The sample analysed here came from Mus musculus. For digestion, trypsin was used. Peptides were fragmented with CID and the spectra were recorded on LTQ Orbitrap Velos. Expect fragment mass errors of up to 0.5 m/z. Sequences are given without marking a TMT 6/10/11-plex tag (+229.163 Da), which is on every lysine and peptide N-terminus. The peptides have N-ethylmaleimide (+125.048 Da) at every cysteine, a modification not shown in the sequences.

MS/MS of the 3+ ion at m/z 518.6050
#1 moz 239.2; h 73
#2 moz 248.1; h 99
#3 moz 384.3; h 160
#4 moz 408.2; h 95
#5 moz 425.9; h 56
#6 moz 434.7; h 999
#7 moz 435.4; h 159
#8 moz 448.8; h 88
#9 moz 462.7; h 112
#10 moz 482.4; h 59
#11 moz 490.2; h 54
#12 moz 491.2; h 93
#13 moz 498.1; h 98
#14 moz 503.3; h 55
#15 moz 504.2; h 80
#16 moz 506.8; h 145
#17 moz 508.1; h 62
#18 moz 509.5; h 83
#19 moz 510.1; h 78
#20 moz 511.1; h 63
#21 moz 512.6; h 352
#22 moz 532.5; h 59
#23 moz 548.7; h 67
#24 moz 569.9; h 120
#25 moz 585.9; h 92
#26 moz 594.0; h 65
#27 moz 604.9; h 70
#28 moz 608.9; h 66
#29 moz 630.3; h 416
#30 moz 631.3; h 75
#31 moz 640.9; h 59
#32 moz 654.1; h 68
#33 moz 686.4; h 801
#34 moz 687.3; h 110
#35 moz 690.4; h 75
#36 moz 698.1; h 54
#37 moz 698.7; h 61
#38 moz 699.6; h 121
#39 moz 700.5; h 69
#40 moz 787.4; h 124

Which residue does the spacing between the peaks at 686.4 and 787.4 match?
The match is threonine (T): gap 101.0, residue mass 101.0.

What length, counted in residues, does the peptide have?
The peptide is 11 residues long.

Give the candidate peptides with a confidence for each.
{"VELDTHGCGLR": "99%"}

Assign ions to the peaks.
630.3	y5
384.3	y6++ +H
434.7	y7++ +T
548.7	y9++ +LD
686.4	b4
787.4	b5 +T
462.7	b6++ +H
491.2	b7++ +G
690.4	b10++ +CGL
512.6	prec-H2O+++
631.3	y5 iso1
687.3	b4 iso1

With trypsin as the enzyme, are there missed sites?
None present.